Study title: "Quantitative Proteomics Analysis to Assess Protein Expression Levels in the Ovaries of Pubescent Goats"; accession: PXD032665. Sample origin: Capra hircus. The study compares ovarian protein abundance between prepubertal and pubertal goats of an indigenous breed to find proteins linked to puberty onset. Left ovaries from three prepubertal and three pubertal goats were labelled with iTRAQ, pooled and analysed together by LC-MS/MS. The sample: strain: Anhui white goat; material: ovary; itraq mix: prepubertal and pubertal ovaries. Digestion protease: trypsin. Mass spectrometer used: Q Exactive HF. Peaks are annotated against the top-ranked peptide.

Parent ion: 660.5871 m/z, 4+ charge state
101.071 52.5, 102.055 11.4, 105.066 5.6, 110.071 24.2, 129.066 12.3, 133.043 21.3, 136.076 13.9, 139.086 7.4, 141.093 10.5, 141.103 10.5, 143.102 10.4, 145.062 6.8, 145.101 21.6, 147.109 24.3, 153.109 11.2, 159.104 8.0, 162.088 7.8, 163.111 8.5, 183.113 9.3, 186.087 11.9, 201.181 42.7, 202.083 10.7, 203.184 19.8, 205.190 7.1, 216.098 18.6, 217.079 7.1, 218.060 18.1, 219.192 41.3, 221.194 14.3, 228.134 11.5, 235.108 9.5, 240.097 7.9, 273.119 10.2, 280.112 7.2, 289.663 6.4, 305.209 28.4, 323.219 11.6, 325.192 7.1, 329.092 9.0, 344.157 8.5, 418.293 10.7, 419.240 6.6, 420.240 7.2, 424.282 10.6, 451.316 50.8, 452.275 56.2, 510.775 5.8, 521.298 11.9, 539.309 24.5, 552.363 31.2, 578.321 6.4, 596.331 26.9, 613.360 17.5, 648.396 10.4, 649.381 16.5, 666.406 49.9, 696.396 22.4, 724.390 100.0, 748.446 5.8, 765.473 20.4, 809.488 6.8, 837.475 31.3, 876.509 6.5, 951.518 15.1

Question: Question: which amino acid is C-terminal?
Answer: K, lysine.

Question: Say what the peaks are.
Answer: 451.316 is y1, 552.363 is y2, 666.406 is y3, 765.473 is y4, 452.275 is b1, 539.309 is b2, 596.331 is b3, 724.390 is b4, 837.475 is b5, 951.518 is b6, 648.396 is y3-18, 649.381 is y3-17, 325.192 is y3-17^2+, 748.446 is y4-17, 876.509 is y5-17, 521.298 is b2-18, 578.321 is b3-18, 424.282 is a1, 696.396 is a4, 145.062 is SG internal, 186.087 is GQ internal, 202.083 is NS internal, 216.098 is SQ internal, 217.079 is SE internal, 218.060 is GC(cam) internal, 228.134 is LN internal, 235.108 is FS internal, 273.119 is SGQ internal, 344.157 is SQQ internal, 101.071 is imm Q, 102.055 is imm E, 133.043 is imm C(cam), 305.209 is tag ion

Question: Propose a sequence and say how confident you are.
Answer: (itraq8)-FSGQLNSEGC(cam)FSQQVNTK(itraq8) (very high, 99%)